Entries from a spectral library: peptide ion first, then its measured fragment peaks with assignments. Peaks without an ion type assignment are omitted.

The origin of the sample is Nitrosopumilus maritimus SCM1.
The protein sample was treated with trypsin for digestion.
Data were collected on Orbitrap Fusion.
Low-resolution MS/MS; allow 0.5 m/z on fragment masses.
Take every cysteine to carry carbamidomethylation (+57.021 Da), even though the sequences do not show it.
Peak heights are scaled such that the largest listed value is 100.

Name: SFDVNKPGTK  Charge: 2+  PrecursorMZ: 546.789
120.1 9 Imm-F
129.2 11 y1-H2O
147.2 10 y1
207.2 100 a2
235.2 21 b2
248.2 3 y2
332.2 3 b3-H2O
350.2 38 b3
351.2 5 b3 M+1
372.3 6 y7(2+)
384.2 5 y4-H2O
402.3 40 y4
403.3 8 y4 M+1
421.2 5 a4
429.8 14 y8(2+)
503.3 10 y9(2+)
530.4 10 y5
537.8 6 parent-H2O(2+)
627.4 4 y6-NH3
644.4 32 y6
645.4 12 y6 M+1
743.5 21 y7
744.5 11 y7 M+1
840.5 5 y8-H2O
841.5 7 y8-NH3
858.5 63 y8
859.5 31 y8 M+1
Match probability: 99%